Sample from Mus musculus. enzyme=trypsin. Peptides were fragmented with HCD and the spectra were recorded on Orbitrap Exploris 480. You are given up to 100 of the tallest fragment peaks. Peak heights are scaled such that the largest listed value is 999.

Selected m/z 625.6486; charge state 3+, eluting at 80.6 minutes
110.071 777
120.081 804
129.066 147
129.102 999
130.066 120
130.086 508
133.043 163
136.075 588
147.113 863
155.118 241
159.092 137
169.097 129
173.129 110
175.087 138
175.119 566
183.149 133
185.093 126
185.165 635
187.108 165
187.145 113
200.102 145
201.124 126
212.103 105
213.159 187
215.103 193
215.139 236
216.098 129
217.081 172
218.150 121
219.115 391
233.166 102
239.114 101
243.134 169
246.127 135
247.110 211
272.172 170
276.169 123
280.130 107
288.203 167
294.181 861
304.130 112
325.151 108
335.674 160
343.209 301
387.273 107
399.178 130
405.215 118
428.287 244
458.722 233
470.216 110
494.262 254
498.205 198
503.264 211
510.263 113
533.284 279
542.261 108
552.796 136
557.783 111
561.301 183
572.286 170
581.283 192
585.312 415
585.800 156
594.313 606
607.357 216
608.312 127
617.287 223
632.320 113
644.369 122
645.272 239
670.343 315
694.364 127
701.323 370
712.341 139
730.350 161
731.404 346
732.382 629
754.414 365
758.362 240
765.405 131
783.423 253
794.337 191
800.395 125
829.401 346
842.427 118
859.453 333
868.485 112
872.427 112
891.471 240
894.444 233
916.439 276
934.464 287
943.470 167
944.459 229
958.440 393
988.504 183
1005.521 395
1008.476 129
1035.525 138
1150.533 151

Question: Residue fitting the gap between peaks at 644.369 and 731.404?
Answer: A difference of 87.035 is observed; it matches serine (S), residue mass 87.032.

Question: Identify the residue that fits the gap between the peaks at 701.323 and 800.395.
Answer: They sit 99.072 apart, and that matches valine (V) (residue mass 99.068).

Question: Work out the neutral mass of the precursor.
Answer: In daltons, 1873.924, from (m/z − 1.00728) × 3.

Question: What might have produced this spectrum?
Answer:
- HTGYLEVSEQSQELVR (99%)

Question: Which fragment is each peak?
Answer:
175.119  y1
387.273  y3
644.369  y5
731.404  y6
859.453  y7
988.504  y8
239.114  b2
572.286  b5
701.323  b6
800.395  b7
842.427  y7-NH3
110.071  imm H
136.075  imm Y
Looks chimeric with: M[Oxidation]VNHFIAEFK (2+, m/z 626.31): y1 147.113, b2 247.110, y2 294.181, y4 494.262, y6 754.414, b6 758.362, b7 829.401, y7 891.471, b8 958.440, y8 1005.521